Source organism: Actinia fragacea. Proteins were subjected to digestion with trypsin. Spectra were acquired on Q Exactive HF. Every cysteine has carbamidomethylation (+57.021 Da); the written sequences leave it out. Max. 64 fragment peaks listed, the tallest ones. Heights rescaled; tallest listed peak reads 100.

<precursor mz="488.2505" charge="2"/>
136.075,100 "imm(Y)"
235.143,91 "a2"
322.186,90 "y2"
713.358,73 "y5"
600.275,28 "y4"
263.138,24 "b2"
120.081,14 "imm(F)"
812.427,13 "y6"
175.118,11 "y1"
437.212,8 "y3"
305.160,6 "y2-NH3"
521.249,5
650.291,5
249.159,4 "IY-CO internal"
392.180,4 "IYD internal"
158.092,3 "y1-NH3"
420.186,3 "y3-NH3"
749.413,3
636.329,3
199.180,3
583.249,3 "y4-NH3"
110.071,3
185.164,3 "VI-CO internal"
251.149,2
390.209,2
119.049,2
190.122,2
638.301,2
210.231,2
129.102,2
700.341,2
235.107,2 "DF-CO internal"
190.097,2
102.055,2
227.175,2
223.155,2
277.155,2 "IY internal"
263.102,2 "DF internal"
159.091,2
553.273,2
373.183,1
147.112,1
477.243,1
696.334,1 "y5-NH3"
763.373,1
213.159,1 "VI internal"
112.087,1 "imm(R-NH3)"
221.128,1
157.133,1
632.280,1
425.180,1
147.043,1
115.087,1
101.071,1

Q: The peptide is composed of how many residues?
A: Residue count: 7.

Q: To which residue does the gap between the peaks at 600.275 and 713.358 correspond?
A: Difference 113.083, in line with leucine or isoleucine (L/I) (residue mass 113.084).

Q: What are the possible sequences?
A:
1) YVIYDFR | 99%

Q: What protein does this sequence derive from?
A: Cofilin-like (LOC116301184, A0A6P8IHC5, Actinia tenebrosa), residues 74 to 80.

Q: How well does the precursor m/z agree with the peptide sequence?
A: The error is +0.3 ppm relative to the theoretical m/z of 488.2504.

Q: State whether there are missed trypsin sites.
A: The peptide contains none.

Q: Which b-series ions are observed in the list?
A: b2.